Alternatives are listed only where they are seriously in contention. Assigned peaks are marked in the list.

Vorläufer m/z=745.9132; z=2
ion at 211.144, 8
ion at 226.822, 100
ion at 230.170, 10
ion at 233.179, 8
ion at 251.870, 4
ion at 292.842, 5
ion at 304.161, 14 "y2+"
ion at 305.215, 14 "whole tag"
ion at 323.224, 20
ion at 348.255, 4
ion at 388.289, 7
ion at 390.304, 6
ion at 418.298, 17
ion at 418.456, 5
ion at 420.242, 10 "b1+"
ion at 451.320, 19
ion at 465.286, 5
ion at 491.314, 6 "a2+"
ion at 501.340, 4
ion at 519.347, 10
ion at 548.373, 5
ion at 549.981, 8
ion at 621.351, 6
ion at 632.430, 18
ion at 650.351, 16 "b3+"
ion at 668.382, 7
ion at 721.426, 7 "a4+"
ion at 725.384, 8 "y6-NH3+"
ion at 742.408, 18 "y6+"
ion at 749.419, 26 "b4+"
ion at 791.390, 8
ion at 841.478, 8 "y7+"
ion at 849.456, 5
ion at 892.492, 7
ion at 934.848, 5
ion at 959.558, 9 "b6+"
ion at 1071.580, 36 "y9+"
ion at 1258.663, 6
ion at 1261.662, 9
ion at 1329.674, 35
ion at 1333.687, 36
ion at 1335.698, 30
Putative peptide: [TMTpro]-DVMVPLVEER
Match confidence: secure
Modified residues: a TMTpro tag on the N-terminus
Formula: C59[13C]7H112N14[15N]2O20S
Cleavages seen: 5 of 9
Measured neutral mass: 1489.812 Da

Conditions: The proteins were cleaved with trypsin. Mass spectrometer: Orbitrap Fusion Lumos.